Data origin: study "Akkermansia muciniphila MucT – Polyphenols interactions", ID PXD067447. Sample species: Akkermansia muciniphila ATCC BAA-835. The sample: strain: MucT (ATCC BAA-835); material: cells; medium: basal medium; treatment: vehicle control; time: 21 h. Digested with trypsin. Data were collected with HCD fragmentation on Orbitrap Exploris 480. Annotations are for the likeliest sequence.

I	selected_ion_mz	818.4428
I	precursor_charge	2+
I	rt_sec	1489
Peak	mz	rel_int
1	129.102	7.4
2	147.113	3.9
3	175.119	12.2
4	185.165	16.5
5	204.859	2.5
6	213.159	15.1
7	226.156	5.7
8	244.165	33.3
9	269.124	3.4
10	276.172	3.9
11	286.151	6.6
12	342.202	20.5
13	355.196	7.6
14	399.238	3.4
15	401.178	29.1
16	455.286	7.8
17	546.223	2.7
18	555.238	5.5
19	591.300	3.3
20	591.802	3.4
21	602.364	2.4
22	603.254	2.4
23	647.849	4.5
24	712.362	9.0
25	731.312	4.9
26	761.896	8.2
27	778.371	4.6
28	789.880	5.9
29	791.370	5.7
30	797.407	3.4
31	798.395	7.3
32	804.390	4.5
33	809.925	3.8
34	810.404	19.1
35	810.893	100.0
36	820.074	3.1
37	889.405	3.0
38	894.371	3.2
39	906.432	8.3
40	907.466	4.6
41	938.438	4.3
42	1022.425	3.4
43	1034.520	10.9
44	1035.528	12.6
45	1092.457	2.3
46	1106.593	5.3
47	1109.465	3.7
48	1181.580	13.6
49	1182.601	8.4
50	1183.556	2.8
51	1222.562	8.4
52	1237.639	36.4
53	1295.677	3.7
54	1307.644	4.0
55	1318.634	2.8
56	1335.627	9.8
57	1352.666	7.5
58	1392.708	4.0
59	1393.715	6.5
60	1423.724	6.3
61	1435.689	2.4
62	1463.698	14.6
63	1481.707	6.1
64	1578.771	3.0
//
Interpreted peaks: 147.113 y1, 244.165 y2, 778.371 y6, 906.432 y7, 1034.520 y8, 1181.580 y9, 591.300 y9^2+, 647.849 y10^2+, 1423.724 y11, 712.362 y11^2+, 761.896 y12^2+, 213.159 b2, 342.202 b3, 455.286 b4, 1392.708 b11, 129.102 y1-H2O, 226.156 y2-H2O, 355.196 y3-H2O, 889.405 y7-NH3, 185.165 a2, 809.925 precursor-NH3^2+, 591.802 y9^2+ isotope, 1035.528 y8 isotope, 1393.715 b11 isotope
Possible sequences:
1. IVELFKQNQYEPK	secure
Mods: none
Formula: C76H118N18O22
Monoisotopic mass: 1634.8668 Da
Intensity explained: 38%
Cleavages seen: 9 of 12
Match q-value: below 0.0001
Source protein: ATP synthase subunit alpha (atpA, B2UNX6)
Protein positions: 425-437
Measured neutral mass: 1634.871 Da
Likely also present: REDMAQYQSLIQR (2+), giving 175.119 y1, 286.151 b2, 401.178 b3, 603.254 b5, 731.312 b6, 894.371 b7, 1106.593 y9, 1109.465 b9, 1237.639 y10, 1335.627 b11, 1352.666 y11, 1463.698 b12, 1481.707 y12